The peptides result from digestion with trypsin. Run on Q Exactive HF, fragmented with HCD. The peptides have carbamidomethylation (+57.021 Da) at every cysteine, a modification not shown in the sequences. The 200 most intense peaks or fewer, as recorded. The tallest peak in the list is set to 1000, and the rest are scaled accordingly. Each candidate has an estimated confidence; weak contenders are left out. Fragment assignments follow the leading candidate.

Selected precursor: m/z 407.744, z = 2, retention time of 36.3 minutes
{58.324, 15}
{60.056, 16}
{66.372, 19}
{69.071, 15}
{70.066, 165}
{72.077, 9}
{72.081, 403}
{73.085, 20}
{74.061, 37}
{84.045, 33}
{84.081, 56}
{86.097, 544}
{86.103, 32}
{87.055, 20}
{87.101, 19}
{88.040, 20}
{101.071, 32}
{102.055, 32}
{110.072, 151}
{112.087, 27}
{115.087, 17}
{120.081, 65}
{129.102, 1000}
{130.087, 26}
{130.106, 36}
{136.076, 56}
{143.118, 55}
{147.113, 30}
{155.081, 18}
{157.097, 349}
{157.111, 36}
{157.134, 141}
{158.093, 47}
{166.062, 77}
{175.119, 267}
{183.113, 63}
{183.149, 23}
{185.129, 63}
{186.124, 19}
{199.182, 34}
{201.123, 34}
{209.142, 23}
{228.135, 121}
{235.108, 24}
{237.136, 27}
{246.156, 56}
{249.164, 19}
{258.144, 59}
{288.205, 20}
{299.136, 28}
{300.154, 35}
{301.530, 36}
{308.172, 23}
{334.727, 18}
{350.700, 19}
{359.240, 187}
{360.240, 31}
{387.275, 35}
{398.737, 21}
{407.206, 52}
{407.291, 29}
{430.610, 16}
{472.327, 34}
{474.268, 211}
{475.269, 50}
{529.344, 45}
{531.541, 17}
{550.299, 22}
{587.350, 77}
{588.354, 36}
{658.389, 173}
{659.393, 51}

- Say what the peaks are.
  175.12 y1 +R | 246.16 y2 +A | 359.24 y3 +L | 474.27 y4 +D | 587.35 y5 +L | 658.39 y6 +A | 157.10 b2 +GV | 228.14 b3 +A | 158.09 y1-NH3 | 129.10 a2 | 398.74 p-H2O^2 | 157.13 int(AL-CO) | 185.13 int(AL) | 300.15 int(ALD) | 72.08 immonium V | 86.10 immonium L/I | 88.04 immonium D | 112.09 immonium R-NH3 | 73.09 immonium V iso1 | 87.10 immonium L/I iso1 | 130.11 a2 iso1 | 360.24 y3 iso1 | 475.27 y4 iso1 | 588.35 y5 iso1 | 659.39 y6 iso1

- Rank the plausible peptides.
    GVALDLAR (0.99)

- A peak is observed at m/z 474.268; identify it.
  m/z 474.268 is labelled y4, which refers to the last 4 residues (DLAR), charge 1+.

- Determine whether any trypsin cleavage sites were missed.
  No missed sites.